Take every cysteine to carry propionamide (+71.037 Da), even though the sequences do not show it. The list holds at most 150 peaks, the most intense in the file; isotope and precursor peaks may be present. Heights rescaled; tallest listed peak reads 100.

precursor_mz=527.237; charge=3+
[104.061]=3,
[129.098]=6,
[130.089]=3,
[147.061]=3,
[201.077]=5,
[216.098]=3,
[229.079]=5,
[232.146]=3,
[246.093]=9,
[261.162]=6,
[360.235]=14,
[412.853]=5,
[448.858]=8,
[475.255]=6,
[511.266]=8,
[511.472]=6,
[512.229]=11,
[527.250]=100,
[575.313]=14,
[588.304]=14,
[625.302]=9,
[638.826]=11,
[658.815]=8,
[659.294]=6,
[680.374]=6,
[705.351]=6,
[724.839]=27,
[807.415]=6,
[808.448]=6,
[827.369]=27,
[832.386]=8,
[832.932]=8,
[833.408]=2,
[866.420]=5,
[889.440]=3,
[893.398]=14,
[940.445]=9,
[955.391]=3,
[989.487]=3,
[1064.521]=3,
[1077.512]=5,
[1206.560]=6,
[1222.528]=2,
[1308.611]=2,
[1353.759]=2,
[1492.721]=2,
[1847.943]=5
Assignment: MNQEHLSDLCYR
Assignment confidence: 0.99
Competing matches: none close
Chemical formula: C65H102N20O22S2
Monoisotopic mass: 1578.6919 Da
Matched intensity: 28%
Bonds covered: 8 of 11
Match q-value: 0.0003
Stretches of unproven order: S7-D8, C10-R12
Annotation:
* 246.093 = b2
* 512.229 = y3
* 625.302 = y4
* 658.815 = y10-H2O^2
* 659.294 = y10-NH3^2
* 724.839 = y11^2
* 827.369 = y6
* 940.445 = y7
* 955.391 = b8
* 1077.512 = y8
* 1206.560 = y9

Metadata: Sample: Dicentrarchus labrax. Myofibrillar (Tris/DTT/SDS) or sarcoplasmic (Tris) muscle extracts, acrylamide alkylation, short-GeLC in-gel trypsin digestion, C18 cleanup; nanoLC ChromXP C18 45 min gradient, TripleTOF 5600, IDA library of pooled mixture then SWATH per pool. Recorded for this sample: run type: pooled QC. Peptides were produced with trypsin as the protease. Spectra from TripleTOF 5600.